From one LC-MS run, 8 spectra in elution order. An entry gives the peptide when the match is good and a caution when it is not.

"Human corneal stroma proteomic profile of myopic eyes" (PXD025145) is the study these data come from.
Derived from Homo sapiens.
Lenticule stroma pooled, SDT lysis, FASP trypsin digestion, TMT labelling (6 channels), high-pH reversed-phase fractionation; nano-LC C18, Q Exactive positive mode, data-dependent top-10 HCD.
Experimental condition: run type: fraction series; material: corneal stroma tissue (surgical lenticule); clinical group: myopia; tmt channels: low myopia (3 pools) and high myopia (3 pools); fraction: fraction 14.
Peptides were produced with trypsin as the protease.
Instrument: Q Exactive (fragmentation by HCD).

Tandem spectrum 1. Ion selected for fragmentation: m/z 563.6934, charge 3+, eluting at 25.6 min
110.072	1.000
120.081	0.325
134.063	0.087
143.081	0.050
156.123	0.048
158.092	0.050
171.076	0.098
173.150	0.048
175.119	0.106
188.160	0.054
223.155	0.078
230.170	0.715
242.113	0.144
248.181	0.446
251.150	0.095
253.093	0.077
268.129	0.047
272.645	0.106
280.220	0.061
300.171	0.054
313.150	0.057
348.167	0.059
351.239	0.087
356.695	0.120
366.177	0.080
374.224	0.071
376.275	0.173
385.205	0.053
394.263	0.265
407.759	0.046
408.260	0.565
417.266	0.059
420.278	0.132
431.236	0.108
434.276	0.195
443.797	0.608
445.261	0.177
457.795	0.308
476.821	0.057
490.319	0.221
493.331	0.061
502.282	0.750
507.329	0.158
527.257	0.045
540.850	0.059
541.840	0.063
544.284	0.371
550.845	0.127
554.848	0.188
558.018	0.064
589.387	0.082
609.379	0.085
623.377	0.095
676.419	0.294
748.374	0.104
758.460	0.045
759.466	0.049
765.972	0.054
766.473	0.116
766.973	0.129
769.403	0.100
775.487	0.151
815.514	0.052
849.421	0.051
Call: (+229.16)-K(+229.16)NNVVSVNK(+229.16) - very strong, 99%
Theoretical neutral mass: 1688.0553 Da | Matched intensity: 30% | From protein: Transforming growth factor-beta-induced protein ig-h3 (TGFBI, Q15582) | Protein positions: 602-610 | Organism: Homo sapiens | Residues whose order the peaks leave open: K1-N2
What each peak is: tag ion 230.170, b2^2+ 351.239, y1 376.275, b3^2+ 408.260, b4^2+ 457.795, y2 490.319, b5^2+ 507.329, b6-H2O^2+ 541.840, b6^2+ 550.845, parent-NH3^3+ 558.018, y3 589.387, y4 676.419, y5-NH3 758.460, y5 775.487, b3 815.514

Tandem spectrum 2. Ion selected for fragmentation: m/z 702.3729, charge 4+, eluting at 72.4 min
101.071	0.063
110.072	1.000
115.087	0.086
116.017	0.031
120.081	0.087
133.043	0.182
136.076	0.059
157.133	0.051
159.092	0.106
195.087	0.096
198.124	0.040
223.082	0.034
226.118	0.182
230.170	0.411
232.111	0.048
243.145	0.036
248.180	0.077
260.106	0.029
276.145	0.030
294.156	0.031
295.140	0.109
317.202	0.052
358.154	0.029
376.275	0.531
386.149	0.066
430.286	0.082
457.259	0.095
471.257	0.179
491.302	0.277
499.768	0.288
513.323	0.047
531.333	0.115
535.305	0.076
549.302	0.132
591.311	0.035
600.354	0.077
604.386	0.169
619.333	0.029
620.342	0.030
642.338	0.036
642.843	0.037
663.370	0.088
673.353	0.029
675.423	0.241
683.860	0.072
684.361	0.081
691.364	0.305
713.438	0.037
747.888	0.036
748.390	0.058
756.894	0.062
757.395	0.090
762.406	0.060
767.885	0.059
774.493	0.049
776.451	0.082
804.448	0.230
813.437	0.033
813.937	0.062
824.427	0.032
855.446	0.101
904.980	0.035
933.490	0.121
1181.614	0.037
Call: not identified

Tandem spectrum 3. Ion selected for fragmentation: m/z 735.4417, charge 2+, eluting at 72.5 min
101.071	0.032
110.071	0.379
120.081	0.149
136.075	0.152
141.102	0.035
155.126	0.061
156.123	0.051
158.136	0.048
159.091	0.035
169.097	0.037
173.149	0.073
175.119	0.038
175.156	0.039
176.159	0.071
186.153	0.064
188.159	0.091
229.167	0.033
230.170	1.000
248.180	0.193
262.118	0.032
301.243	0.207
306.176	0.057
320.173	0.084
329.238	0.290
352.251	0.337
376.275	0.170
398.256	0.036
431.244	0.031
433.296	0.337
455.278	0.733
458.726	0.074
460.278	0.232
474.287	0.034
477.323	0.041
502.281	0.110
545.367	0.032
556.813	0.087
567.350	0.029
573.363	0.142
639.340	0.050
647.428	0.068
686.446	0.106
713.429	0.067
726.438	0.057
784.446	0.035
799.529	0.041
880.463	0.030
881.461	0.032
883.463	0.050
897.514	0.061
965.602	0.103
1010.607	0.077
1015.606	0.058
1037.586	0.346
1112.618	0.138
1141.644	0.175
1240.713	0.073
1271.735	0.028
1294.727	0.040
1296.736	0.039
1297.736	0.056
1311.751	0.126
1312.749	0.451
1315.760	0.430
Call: (+229.16)-VMILITDGK(+229.16), carrying a sodium ion in place of a proton (+21.982 Da) at an undetermined site - strong, 90%
From protein: Collagen alpha-1(XII) chain (COL12A1, Q99715) | Protein positions: 544-552 | Organism: Homo sapiens
What each peak is: tag ion 230.170, a1 301.243, b1 329.238, y1 376.275, y2 433.296, b2 460.278, a3 545.367, b3 573.363, b4 686.446, parent-H2O^2+ 726.438, b5 799.529, y6 897.514, y7 1010.607, b7 1037.586, y8 1141.644

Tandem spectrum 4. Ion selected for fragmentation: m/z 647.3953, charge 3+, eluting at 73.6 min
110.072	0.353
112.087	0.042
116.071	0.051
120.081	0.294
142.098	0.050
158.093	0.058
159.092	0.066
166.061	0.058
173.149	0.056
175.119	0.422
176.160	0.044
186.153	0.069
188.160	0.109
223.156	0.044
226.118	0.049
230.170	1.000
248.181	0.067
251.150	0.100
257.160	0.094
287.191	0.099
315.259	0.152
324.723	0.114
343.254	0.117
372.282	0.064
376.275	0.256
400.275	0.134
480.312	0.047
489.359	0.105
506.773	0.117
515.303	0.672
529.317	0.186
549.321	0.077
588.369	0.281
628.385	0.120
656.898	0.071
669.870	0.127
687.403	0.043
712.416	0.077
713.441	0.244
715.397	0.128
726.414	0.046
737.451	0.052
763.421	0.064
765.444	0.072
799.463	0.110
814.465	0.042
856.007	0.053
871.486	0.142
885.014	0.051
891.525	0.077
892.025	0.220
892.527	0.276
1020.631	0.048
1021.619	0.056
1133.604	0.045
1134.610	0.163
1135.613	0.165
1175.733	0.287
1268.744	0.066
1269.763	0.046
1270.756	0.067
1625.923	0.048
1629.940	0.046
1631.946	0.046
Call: no confident match

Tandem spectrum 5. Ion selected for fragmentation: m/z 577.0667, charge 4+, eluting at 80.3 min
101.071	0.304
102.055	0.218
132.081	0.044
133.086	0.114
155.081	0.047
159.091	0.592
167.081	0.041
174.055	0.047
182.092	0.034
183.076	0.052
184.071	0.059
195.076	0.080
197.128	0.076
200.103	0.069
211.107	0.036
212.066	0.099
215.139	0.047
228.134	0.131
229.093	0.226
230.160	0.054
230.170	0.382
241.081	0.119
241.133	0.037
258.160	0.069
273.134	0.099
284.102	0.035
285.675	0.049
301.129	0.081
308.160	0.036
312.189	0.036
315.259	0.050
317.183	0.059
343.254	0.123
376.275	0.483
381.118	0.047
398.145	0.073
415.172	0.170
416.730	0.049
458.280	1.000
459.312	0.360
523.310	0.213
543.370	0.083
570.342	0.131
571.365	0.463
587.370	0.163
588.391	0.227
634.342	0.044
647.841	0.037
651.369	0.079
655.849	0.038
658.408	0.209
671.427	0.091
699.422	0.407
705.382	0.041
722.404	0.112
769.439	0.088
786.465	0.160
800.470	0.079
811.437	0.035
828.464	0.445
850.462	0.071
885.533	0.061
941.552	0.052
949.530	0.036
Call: (+229.16)-LDLQEINNWVQAQM(+15.99)K(+229.16) with an M+1 precursor - very strong, 98%
Theoretical neutral mass: 2303.2349 Da | Matched intensity: 78% | From protein: Pigment epithelium-derived factor (SERPINF1, P36955) | Protein positions: 175-189 | Organism: Homo sapiens | Residues whose order the peaks leave open: N7-W9
What each peak is: imm(Q) 101.071, imm(E) 102.055, imm(W) 159.091, QA internal 200.103, IN internal 228.134, NN internal 229.093, tag ion 230.170, NW-CO internal 273.134, NW internal 301.129, a1 315.259, b1 343.254, y1 376.275, NNW internal 415.172, b2 458.280, y2-CH4SO 459.312, y2 523.310, a3 543.370, b3 571.365, y3-CH4SO 587.370, y3-NH3 634.342, y3 651.369, y4-CH4SO 658.408, a4 671.427, b4 699.422, y4-NH3 705.382, y4 722.404, y5-CH4SO 786.465, a5 800.470, b5-NH3 811.437, b5 828.464, y5 850.462, y6-CH4SO 885.533, b6 941.552, y6 949.530

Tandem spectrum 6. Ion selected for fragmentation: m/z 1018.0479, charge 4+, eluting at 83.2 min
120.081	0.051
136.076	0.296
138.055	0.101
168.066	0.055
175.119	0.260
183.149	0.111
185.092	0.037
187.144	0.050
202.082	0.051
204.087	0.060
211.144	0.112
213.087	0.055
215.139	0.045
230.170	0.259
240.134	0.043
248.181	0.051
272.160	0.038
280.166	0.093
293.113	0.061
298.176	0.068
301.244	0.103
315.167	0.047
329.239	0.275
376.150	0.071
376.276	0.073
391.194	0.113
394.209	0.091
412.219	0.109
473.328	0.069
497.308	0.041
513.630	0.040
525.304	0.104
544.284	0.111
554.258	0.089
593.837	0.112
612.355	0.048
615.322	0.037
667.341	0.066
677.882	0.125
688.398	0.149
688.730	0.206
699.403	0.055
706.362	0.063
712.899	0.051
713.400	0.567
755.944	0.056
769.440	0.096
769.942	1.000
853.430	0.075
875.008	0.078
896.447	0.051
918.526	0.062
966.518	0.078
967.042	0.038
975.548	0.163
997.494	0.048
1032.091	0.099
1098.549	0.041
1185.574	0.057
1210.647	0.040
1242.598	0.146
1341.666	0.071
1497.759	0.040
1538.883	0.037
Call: (+229.16)-VPGEK(+229.16)GC(+57.02)PAALPLSNLYETLGVVGSTTTQLYTDR with an M+3 precursor - very strong, 99%
Theoretical neutral mass: 4065.1498 Da | Matched intensity: 74% | From protein: Transforming growth factor-beta-induced protein ig-h3 (TGFBI, Q15582) | Protein positions: 91-124 | Organism: Homo sapiens | Residues whose order the peaks leave open: P2-E4, K5-C7, P8-A9, P12-L13, Y17-L20, G21-V22, T28-Q29, T32-D33
What each peak is: imm(Y) 136.076, y1 175.119, LP-CO internal 183.149, TL-CO internal 187.144, SN internal 202.082, LP internal 211.144, TL internal 215.139, tag ion 230.170, PAA internal 240.134, TLG internal 272.160, PLS-H2O internal 280.166, YE internal 293.113, PLS internal 298.176, a1 301.244, LSN internal 315.167, b1 329.239, y3 391.194, PLSN internal 412.219, PLSNL internal 525.304, y4 554.258, b7^2+ 593.837, b4 612.355, y5 667.341, b9^2+ 677.882, b10^2+ 713.400, b11^2+ 769.942, b13^2+ 875.008, y7 896.447, b14^2+ 918.526, b15-NH3^2+ 967.042, b15^2+ 975.548, y8 997.494, b16^2+ 1032.091, y9 1098.549, y10 1185.574, y11 1242.598, y12 1341.666, y14 1497.759, b11 1538.883

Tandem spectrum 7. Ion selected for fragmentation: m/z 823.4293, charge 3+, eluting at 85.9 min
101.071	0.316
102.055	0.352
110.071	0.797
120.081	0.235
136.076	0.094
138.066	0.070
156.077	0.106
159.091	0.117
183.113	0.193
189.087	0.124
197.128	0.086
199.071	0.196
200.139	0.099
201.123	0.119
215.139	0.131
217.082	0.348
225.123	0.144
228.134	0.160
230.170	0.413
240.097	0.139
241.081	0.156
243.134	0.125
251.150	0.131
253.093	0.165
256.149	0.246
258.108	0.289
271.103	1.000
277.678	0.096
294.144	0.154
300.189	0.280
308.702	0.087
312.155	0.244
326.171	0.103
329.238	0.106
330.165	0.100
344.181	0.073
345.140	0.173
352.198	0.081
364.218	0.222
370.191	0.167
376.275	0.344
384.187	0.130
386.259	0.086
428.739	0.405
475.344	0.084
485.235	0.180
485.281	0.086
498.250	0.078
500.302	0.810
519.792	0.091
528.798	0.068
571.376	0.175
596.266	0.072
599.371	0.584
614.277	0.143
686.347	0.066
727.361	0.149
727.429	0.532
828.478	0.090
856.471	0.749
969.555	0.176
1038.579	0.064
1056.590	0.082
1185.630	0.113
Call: (+229.16)-VGNVQELSELSEQVLETLHD - very strong, 99%
Theoretical neutral mass: 2467.2645 Da | Matched intensity: 76% | From protein: Collagen alpha-3(VI) chain (COL6A3, P12111) | Protein positions: 1799-1818 | Organism: Homo sapiens | Residues whose order the peaks leave open: L10-V14, H19-D20
What each peak is: imm(Q) 101.071, imm(E) 102.055, imm(H) 110.071, LS-H2O internal 183.113, SE-CO internal 189.087, TL-H2O internal 197.128, SE-H2O internal 199.071, VQ-CO internal 200.139, LS internal 201.123, TL internal 215.139, SE internal 217.082, EL-H2O internal 225.123, VQ internal 228.134, tag ion 230.170, QE-H2O internal 240.097, EL internal 243.134, LH internal 251.150, y2-H2O 253.093, QE internal 258.108, y2 271.103, ELS-H2O internal 312.155, LET-H2O internal 326.171, b1 329.238, ELS internal 330.165, LET internal 344.181, SEQ internal 345.140, TLH internal 352.198, y3 384.187, b2 386.259, y4 485.235, b3 500.302, a4 571.376, y5-H2O 596.266, b4 599.371, y5 614.277, y6 727.361, b5 727.429, a6 828.478, b6 856.471, b7 969.555, b8-H2O 1038.579, b8 1056.590, b9 1185.630

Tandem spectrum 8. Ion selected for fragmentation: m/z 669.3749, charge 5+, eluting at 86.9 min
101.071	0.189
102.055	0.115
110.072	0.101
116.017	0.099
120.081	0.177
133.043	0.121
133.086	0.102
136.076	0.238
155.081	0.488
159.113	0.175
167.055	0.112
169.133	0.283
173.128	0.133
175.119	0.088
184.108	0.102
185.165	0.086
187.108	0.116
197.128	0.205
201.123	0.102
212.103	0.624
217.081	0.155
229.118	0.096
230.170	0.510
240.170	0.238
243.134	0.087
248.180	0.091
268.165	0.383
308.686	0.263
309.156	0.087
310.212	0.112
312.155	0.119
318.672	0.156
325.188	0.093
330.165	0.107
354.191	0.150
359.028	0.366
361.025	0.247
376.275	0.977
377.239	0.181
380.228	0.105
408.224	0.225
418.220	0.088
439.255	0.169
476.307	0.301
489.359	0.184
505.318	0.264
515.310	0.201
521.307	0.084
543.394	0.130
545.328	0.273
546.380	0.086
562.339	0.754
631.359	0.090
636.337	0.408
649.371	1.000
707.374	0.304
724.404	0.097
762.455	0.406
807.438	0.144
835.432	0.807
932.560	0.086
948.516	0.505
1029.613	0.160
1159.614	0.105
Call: (+229.16)-FVC(+57.02)AQLPNPVLESISVIDTPGILSGEK(+229.16) with an M+1 precursor - very strong, 99%
Theoretical neutral mass: 3340.8358 Da | Matched intensity: 78% | From protein: EH domain-containing protein 3 (EHD3, Q9NZN3) | Protein positions: 136-162 | Organism: Homo sapiens | Residues whose order the peaks leave open: P7-N8, P9-T19, G21-I22
What each peak is: imm(Q) 101.071, imm(E) 102.055, imm(F) 120.081, imm(C(cam)) 133.043, PG internal 155.081, SV-CO internal 159.113, PV-CO internal 169.133, SI-CO internal 173.128, PN-CO internal 184.108, SV internal 187.108, PV internal 197.128, SI internal 201.123, PN internal 212.103, ES internal 217.081, ID internal 229.118, tag ion 230.170, LE internal 243.134, PGI internal 268.165, PNP internal 309.156, PVL internal 310.212, LES-H2O internal 312.155, y4^2+ 325.188, LES internal 330.165, y1 376.275, b1 377.239, PNPV internal 408.224, PVLE internal 439.255, b2 476.307, y2 505.318, y8^2+ 515.310, PNPVL internal 521.307, y3 562.339, y4-H2O 631.359, b3 636.337, y4 649.371, b4 707.374, y5 762.455, a5 807.438, b5 835.432, y7 932.560, b6 948.516, y8 1029.613, b8 1159.614